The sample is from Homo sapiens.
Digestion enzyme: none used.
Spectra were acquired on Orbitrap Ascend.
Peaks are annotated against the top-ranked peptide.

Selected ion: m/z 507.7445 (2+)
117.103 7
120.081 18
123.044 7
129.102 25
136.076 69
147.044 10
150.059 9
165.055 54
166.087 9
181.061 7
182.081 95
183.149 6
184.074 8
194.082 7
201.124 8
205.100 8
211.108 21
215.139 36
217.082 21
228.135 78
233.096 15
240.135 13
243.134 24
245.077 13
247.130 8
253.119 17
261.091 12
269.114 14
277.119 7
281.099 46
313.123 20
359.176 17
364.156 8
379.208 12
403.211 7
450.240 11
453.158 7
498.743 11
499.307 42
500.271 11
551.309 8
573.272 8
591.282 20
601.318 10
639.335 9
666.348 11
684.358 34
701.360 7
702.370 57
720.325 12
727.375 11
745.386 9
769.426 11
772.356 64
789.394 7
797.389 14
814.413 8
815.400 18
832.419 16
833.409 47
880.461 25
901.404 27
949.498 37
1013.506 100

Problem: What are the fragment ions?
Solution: 182.081 y1 +Y, 313.123 y2 +M, 772.356 y6, 901.404 y7 +E, 243.134 b2 +LE, 500.271 b4 +KE, 601.318 b5 +T, 702.370 b6 +T, 833.409 b7 +M, 684.358 b6-H2O, 815.400 b7-H2O, 215.139 a2, 498.743 prec-H2O(2+), 136.076 immonium Y

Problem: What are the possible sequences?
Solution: LEKETTMY, probability 99%

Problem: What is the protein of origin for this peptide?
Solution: Alpha-taxilin (TXLNA, P40222), residues 425 to 432.

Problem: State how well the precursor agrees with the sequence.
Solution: That is an error of +0.5 ppm, since the calculated m/z is 507.7443.

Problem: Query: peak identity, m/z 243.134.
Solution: Identity of m/z 243.134: b2 - the first 2 residues (LE), charge 1+.